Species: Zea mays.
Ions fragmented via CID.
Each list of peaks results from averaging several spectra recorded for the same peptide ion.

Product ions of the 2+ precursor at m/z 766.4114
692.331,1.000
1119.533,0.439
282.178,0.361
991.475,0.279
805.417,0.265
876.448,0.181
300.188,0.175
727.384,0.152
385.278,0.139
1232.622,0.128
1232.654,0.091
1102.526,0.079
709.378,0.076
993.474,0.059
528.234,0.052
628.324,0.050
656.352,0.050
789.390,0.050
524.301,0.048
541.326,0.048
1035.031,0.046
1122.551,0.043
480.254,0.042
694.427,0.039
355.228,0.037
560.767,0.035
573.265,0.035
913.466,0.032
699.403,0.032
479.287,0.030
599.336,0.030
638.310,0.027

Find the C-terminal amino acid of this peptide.
K (lysine).

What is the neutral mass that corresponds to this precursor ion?
With 1.00728 as the proton mass, (m/z − 1.00728) × 2 = 1530.808 Da.

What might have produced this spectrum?
- VSLIQDAIPDFWK	99%

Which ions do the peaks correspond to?
480.254 y3 +FWK, 692.331 y5 +PD, 805.417 y6 +I, 876.448 y7 +A, 991.475 y8 +D, 1119.533 y9 +Q, 1232.622 y10 +I, 300.188 b3 +VSL, 541.326 b5 +IQ, 656.352 b6 +D, 727.384 b7 +A, 282.178 b3-H2O, 524.301 b5-NH3, 709.378 b7-H2O, 699.403 a7, 355.228 internal LIQ

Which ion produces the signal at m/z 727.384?
It is b7 at m/z 727.384: the first 7 residues (VSLIQDA), charge 1+.

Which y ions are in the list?
y3, y5, y6, y7, y8, y9 and y10.

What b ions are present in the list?
b3, b5, b6 and b7.